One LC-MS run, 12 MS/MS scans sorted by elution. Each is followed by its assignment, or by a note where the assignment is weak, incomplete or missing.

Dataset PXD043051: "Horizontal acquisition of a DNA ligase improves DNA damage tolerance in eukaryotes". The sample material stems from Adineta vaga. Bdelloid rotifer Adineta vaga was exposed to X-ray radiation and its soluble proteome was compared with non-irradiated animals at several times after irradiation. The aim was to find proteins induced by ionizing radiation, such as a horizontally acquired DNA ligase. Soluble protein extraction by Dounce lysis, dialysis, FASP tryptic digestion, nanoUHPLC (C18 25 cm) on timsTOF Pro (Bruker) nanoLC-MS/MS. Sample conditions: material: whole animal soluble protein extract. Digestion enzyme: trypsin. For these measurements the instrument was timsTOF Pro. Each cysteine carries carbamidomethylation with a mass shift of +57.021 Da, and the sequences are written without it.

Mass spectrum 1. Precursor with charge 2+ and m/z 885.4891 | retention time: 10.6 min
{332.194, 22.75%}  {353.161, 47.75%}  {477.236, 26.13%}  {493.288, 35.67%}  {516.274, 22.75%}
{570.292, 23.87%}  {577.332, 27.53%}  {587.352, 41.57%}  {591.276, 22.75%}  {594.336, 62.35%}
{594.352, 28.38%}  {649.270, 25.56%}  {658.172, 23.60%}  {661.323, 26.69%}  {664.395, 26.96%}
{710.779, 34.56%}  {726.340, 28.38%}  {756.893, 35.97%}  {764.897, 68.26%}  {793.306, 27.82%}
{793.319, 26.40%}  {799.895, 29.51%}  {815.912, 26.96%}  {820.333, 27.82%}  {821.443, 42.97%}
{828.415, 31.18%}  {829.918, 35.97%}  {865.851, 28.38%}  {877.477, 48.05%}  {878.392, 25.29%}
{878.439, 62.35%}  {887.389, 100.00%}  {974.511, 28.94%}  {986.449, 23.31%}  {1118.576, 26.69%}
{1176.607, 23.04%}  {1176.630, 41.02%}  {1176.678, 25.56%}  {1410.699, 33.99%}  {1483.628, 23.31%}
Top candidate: IKHNTPPPEENPLRK
Estimated confidence: 0.60
Next best: none of these, 0.40
Neutral mass: 1768.964 Da
Fragment annotation: 764.897: y13 2+, 594.336: b5, 1176.630: y10, 493.288: b4

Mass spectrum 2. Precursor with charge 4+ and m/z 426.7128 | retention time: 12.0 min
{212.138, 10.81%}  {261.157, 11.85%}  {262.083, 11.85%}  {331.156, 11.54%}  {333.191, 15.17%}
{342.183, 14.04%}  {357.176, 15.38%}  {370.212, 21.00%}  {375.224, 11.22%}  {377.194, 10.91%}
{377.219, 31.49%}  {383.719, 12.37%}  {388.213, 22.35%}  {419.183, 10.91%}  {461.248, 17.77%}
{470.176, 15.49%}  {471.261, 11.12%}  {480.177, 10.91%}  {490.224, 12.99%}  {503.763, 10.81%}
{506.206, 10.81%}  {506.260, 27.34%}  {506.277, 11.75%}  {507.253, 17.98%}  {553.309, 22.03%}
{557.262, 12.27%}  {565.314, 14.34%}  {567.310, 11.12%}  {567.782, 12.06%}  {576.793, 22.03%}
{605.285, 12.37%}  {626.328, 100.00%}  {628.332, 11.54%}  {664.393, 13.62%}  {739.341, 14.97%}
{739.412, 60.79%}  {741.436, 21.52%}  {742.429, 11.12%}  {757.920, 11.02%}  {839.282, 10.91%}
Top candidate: RIHEKEEEFETTR
Estimated confidence: 0.65
Next best: none of these, 0.35
Neutral mass: 1702.822 Da
Fragment annotation: 377.219: y3, 506.260: y4, 388.213: b6-H2O 2+, 664.393: b5

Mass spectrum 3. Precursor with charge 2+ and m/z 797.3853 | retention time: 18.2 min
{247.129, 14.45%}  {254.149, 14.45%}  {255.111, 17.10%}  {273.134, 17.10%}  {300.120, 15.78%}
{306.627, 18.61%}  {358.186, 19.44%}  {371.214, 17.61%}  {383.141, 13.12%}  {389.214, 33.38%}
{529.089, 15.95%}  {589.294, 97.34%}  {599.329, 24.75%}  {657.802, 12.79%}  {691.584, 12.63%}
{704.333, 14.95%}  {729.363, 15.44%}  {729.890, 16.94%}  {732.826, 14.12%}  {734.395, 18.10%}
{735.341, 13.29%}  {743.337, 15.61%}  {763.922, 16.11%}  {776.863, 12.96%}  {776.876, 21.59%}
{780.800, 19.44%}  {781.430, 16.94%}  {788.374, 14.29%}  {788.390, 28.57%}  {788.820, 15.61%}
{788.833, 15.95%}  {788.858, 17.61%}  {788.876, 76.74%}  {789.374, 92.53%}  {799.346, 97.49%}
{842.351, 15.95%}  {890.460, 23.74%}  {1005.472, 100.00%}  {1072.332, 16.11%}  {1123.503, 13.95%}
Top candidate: RSNIQYQDAEVDR
Estimated confidence: 0.99
Mods: none
Precursor error: +1.1 ppm
Neutral mass: 1592.756 Da
Residues the ladder does not order: R1-N3, Y6-Q7, A9-E10, V11-R13
Fragment annotation: 1005.472: b8, 589.294: y5, 789.374: precursor-NH3 2+ isotope, 788.876: precursor-NH3 2+, 389.214: y3, 599.329: b5, 890.460: b7, 358.186: b3, 704.333: y6, 788.374: precursor-H2O 2+, 1123.503: y9

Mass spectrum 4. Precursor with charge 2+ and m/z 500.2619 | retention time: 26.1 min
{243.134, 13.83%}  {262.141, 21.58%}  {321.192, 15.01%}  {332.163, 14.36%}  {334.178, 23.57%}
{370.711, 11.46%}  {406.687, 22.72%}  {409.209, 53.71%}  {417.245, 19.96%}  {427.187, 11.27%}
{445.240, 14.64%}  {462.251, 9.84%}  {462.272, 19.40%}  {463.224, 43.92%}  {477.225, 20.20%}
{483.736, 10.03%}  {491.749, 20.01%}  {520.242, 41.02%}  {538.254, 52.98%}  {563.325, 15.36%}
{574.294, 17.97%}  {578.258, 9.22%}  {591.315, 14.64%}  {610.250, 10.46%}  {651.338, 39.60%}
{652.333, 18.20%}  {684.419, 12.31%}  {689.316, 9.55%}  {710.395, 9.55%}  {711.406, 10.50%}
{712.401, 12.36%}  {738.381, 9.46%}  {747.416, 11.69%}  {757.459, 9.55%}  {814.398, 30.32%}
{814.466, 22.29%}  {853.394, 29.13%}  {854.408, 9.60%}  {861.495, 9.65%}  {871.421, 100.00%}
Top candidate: KGYLEFDK
Estimated confidence: 0.99
Mods: none
Precursor error: +1.9 ppm
Neutral mass: 998.509 Da
Residues the ladder does not order: D7-K8
Fragment annotation: 871.421: y7, 409.209: y3, 538.254: y4, 520.242: y4-H2O, 651.338: y5, 814.398: y6, 334.178: internal GYL, 262.141: y2, 491.749: precursor-NH3 2+, 462.272: b4, 574.294: b5-NH3, 321.192: a3, 445.240: b4-NH3, 591.315: b5, 332.163: b3-NH3, 243.134: internal LE, 738.381: b6

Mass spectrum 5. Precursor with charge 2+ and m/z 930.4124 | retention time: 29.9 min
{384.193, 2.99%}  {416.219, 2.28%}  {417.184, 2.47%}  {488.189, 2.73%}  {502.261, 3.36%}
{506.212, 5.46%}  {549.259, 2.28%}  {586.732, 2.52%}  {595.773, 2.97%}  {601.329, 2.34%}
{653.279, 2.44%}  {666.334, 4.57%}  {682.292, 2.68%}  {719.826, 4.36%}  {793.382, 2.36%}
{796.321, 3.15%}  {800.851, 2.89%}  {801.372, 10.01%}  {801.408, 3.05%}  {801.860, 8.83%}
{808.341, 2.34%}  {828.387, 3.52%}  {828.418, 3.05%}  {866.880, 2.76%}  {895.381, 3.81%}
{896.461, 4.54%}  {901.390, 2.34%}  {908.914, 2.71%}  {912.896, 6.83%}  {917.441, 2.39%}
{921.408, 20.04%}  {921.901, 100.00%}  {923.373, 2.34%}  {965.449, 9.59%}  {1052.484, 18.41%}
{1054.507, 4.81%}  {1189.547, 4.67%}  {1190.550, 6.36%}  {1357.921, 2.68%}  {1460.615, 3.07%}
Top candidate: QMYTFHSHYYTPER
Estimated confidence: 0.90
Mods: none
Precursor error: +0.3 ppm
Neutral mass: 1858.810 Da
Residues the ladder does not order: Q1-M2, Y3-F5, T11-R14
Fragment annotation: 921.901: precursor-NH3 2+, 921.408: precursor-H2O 2+, 1052.484: y8, 965.449: y7, 1190.550: y9 isotope, 506.212: b4-H2O, 1189.547: y9, 895.381: b7, 828.387: y6, 502.261: y4, 384.193: y3-NH3, 800.851: y12 2+, 653.279: b5-H2O, 808.341: b6

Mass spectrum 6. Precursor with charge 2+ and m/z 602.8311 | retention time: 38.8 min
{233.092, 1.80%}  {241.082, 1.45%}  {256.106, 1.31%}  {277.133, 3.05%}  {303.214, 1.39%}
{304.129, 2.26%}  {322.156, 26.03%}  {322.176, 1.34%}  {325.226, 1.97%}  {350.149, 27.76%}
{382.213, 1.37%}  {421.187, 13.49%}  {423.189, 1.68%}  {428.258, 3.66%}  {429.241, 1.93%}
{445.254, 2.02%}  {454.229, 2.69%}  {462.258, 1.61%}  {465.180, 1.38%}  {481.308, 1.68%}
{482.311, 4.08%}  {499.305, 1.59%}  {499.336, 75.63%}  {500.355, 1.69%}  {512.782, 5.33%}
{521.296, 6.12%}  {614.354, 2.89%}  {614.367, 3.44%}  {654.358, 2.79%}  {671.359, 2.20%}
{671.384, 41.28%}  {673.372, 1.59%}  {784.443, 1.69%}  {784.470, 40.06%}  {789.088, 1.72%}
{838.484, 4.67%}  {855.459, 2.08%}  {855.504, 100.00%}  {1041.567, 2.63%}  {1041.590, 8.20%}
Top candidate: YWALGDPVKR
Estimated confidence: 0.99
Mods: none
Precursor error: +6.3 ppm
Neutral mass: 1203.648 Da
Residues the ladder does not order: P7-V8, K9-R10
Fragment annotation: 855.504: y8, 499.336: y4, 671.384: y6, 784.470: y7, 350.149: b2, 322.156: a2, 421.187: b3, 1041.590: y9, 521.296: y9 2+, 512.782: y9-NH3 2+, 838.484: y8-NH3, 482.311: y4-NH3, 428.258: y8 2+, 614.367: y5, 654.358: y6-NH3, 325.226: internal PVK, 303.214: y2

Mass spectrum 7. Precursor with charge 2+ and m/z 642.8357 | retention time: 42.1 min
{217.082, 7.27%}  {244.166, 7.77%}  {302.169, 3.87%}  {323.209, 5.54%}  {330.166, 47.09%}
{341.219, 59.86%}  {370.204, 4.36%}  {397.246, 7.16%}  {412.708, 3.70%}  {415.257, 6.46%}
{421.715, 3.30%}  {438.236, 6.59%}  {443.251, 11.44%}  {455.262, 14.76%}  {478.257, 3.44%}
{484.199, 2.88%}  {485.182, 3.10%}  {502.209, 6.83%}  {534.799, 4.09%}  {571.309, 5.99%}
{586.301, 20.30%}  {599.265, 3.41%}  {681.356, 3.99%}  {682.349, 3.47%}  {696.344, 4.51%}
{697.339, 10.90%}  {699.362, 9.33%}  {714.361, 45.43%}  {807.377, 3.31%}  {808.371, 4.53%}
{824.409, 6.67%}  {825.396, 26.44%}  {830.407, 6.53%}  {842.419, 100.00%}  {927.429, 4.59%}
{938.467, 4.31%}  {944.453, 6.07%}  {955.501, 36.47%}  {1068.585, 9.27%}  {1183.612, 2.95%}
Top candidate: TDLIQQMNPPK
Estimated confidence: 0.99
Mods: none
Precursor error: +1.9 ppm
Neutral mass: 1283.657 Da
Residues the ladder does not order: P10-K11
Fragment annotation: 842.419: y7, 341.219: y3, 330.166: b3, 714.361: y6, 955.501: y8, 825.396: y7-NH3, 586.301: y5, 455.262: y4, 443.251: b4, 697.339: y6-NH3, 699.362: b6, 1068.585: y9, 244.166: y2, 217.082: b2, 502.209: internal QQMN, 438.236: y4-NH3, 830.407: b7, 415.257: a4, 944.453: b8, 571.309: b5, 323.209: y3-H2O, 927.429: b8-NH3, 938.467: y8-NH3, 534.799: y9 2+, 681.356: b6-H2O, 302.169: a3, 682.349: b6-NH3, 478.257: y8 2+, 421.715: y7 2+, 1183.612: y10

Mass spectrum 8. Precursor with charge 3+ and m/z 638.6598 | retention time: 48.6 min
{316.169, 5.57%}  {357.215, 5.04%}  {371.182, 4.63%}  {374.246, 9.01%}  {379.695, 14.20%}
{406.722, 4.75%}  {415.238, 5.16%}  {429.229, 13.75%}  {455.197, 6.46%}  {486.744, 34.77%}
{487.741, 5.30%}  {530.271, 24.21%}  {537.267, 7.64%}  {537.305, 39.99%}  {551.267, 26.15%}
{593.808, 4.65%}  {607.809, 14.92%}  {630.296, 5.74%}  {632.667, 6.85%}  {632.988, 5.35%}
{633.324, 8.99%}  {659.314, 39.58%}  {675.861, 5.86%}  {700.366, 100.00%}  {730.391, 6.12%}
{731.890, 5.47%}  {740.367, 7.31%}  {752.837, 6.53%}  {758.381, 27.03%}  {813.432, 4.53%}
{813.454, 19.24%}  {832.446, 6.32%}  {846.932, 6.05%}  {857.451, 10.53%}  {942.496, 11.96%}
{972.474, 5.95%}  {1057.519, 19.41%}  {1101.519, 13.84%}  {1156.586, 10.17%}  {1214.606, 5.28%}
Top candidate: KTYHEVVDEIYYQVK
Estimated confidence: 0.99
Mods: none
Precursor error: +0.3 ppm
Neutral mass: 1912.958 Da
Residues the ladder does not order: K1-H4, Y12-K15
Fragment annotation: 700.366: y5, 537.305: y4, 659.314: b5, 486.744: b8 2+, 758.381: b6, 551.267: b9 2+, 530.271: b4, 1057.519: y8, 813.454: y6, 607.809: b10 2+, 379.695: b6 2+, 1101.519: b9, 429.229: b7 2+, 942.496: y7, 857.451: b7, 1156.586: y9, 633.324: precursor-NH3 3+ isotope, 740.367: b6-H2O, 730.391: a6, 972.474: b8, 632.988: precursor-NH3 3+, 1214.606: b10, 357.215: y3-NH3, 371.182: b6-NH3 2+

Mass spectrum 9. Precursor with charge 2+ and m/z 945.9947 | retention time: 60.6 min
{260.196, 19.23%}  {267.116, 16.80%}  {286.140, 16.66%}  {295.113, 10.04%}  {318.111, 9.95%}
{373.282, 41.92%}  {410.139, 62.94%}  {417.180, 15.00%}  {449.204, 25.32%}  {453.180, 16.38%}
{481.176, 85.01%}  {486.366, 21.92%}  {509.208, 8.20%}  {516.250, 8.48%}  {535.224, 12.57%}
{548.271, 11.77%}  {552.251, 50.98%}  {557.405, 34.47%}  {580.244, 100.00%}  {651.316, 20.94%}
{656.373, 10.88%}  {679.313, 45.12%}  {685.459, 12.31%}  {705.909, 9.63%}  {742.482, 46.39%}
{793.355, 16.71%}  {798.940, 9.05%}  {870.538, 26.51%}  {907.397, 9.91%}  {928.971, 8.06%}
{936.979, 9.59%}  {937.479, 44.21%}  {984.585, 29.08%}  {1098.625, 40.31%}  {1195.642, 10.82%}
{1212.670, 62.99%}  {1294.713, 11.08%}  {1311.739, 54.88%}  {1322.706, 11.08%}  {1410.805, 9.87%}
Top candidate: YMDAVVNNNQGQALLLK
Estimated confidence: 0.99
Mods: none
Precursor error: +4.2 ppm
Neutral mass: 1889.975 Da
Residues the ladder does not order: Y1-M2, L16-K17
Fragment annotation: 580.244: b5, 481.176: b4, 1212.670: y11, 410.139: b3, 1311.739: y12, 552.251: a5, 742.482: y7, 679.313: b6, 937.479: precursor-NH3 2+, 373.282: y3, 1098.625: y10, 557.405: y5, 984.585: y9, 870.538: y8, 486.366: y4, 651.316: a6, 260.196: y2, 267.116: a2, 793.355: b7, 286.140: internal DAV, 453.180: a4, 417.180: internal MDAV, 685.459: y6, 1294.713: y12-NH3, 656.373: y12 2+, 1195.642: y11-NH3, 295.113: b2, 318.111: internal MDA, 907.397: b8, 1410.805: y13, 705.909: y13 2+, 936.979: precursor-H2O 2+, 798.940: y15 2+

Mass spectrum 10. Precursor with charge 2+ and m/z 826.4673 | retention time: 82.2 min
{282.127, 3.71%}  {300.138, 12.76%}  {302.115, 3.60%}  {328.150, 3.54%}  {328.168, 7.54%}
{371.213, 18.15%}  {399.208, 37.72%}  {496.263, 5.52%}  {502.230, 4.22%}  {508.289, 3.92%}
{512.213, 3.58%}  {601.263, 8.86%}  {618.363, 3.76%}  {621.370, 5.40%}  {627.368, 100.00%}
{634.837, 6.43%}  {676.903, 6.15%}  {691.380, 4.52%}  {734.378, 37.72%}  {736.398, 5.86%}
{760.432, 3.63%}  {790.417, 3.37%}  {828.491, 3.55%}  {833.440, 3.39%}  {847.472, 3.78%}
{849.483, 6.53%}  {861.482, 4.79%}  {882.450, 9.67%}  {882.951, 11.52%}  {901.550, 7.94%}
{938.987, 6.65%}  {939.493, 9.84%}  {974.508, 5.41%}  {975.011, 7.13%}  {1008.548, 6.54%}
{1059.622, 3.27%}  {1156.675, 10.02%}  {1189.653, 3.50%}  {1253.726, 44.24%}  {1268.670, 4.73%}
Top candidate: APMVPPGTPVINALFK
Estimated confidence: 0.90
Mods: none
Precursor error: +2.0 ppm
Neutral mass: 1650.920 Da
Residues the ladder does not order: A1-M3, G7-T8, P9-K16
Fragment annotation: 627.368: y12 2+, 1253.726: y12, 399.208: b4, 371.213: a4, 300.138: b3, 1156.675: y11, 901.550: y8, 328.168: internal PMV, 676.903: y13 2+, 496.263: b5, 618.363: y12-H2O 2+, 282.127: b3-H2O, 1059.622: y10
Likely also present: ALPTEQYIDLLYGR/2 at m/z 826.44, with 508.289: y4, 621.370: y5, 736.398: y6, 849.483: y7

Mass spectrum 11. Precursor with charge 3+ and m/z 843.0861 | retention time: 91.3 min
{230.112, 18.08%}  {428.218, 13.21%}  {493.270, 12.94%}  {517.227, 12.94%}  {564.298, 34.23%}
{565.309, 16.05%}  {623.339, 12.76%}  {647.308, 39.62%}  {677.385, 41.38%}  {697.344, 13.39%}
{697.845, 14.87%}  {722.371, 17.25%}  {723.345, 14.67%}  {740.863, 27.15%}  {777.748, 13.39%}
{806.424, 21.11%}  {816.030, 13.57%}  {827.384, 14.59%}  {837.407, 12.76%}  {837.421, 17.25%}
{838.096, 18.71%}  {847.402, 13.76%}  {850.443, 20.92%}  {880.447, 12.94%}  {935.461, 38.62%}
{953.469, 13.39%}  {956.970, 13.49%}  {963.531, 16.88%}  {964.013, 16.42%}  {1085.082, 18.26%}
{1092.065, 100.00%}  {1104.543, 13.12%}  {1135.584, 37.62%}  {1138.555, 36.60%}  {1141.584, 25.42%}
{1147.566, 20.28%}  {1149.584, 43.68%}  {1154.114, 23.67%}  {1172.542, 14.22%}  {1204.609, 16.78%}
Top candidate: TQDPPVEHELFVSLEEIASGTTK
Estimated confidence: 0.90
Mods: none
Precursor error: -4.9 ppm
Neutral mass: 2526.236 Da
Residues the ladder does not order: T1-Q2, P4-E9, L10-F11, S13-L14, S19-K23
Fragment annotation: 1092.065: y20 2+, 1149.584: y21 2+, 677.385: y7, 647.308: b11 2+, 935.461: y9, 1135.584: y11, 564.298: y6, 806.424: y8, 230.112: b2, 837.421: precursor-NH3 3+, 1204.609: y22-H2O 2+, 493.270: y5, 517.227: b9 2+

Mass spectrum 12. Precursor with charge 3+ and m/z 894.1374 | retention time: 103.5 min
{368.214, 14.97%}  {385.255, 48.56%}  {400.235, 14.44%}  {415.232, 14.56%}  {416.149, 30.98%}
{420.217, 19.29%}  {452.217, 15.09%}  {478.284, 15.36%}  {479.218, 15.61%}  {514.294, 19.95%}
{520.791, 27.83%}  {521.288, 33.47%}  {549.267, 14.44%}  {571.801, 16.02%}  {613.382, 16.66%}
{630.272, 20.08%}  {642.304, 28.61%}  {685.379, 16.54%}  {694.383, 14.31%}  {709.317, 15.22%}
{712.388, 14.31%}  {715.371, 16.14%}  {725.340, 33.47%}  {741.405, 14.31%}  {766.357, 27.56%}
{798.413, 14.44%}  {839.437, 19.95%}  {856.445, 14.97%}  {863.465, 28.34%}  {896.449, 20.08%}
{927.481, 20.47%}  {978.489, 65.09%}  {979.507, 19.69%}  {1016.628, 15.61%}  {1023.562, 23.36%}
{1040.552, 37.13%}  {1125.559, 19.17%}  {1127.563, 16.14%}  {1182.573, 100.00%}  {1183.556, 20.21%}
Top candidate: TINGEDIILAMLTLGFDSYVEPLR
Estimated confidence: 0.90
Mods: none
Precursor error: +2.8 ppm
Neutral mass: 2679.390 Da
Residues the ladder does not order: T1-D6, L9-A10, M11-L14, S18-V20, P22-R24
Fragment annotation: 1182.573: y10, 978.489: y8, 385.255: y3, 1040.552: b10, 725.340: b7-H2O, 863.465: y7, 630.272: b6, 514.294: y4, 1125.559: y9, 856.445: b8